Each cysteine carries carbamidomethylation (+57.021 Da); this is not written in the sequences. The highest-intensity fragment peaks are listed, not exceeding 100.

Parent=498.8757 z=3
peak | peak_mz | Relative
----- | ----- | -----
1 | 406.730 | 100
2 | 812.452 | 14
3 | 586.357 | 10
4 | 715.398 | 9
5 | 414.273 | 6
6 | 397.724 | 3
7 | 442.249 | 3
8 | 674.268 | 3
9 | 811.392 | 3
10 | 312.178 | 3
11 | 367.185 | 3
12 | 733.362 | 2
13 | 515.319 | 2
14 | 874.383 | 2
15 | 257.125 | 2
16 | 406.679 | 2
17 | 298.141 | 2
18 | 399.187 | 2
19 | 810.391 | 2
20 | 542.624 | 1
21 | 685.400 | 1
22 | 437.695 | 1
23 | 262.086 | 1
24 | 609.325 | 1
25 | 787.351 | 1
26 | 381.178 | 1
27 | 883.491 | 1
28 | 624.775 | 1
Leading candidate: DMM[Oxidation]NLSLSCDHR
Confidence: 0.85
Competing matches: another sequence or form (0.15)
PTMs: oxidation on M3
Precursor mass error: -0.6 ppm
Bonds covered: 5 of 11
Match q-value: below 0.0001
Residues the ladder does not order: D1-M2, M3-L5, S8-D10, H11-R12
Fragment assignments: 312.178 y2, 674.268 y5, 787.351 y6, 874.383 y7, 437.695 y7++, 624.775 y10++
Further peaks fit a co-eluting peptide: LAPEATPLGK/2 at m/z 498.79, with 414.273 y4, 515.319 y5, 586.357 y6, 715.398 y7, 812.452 y8, 883.491 y9

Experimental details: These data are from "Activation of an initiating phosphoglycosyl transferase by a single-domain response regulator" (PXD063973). Organism: Myxococcus xanthus DK 1622. Conditions of this sample: strain: DK1622 background; material: cells. The protease used was trypsin. How were the spectra acquired? On Orbitrap Exploris 480, using HCD.